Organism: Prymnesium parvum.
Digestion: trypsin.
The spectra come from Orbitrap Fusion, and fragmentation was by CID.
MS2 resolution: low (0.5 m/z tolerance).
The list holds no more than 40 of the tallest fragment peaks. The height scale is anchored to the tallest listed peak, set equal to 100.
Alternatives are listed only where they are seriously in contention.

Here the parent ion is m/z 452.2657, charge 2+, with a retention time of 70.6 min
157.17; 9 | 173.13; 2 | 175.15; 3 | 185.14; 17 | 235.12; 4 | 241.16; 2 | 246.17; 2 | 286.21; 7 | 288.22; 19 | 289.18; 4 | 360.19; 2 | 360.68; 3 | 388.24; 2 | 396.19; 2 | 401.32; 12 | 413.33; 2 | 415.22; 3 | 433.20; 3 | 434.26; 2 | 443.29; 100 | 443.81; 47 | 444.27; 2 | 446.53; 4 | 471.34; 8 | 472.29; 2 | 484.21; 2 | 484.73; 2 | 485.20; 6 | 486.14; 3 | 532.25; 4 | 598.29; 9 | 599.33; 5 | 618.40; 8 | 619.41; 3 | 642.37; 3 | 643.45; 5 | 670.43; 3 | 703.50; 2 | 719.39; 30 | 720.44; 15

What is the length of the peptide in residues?
8 residues.

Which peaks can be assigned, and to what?
443.29,p-H2O++
719.39,y6
185.14,b2
720.44,y6 isotope
157.17,a2
471.34,y4
618.40,y5
286.21,b3
643.45,b6
619.41,y5 isotope
433.20,b4
415.22,b4-H2O
472.29,y4 isotope
360.19,y6++

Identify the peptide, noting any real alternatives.
#1 ALTFPLNK [98%]

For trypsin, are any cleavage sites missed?
No missed cleavages.

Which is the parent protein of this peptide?
Uncharacterized protein (AB1Y20_006771, A0AB34J1B5), residues 277 to 284.

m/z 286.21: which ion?
Ion b3 is the peak at m/z 286.21: the first 3 residues (ALT), charge 1+.

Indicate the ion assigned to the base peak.
At m/z 443.29 the ion is p-H2O++, which denotes the whole peptide after loss of water.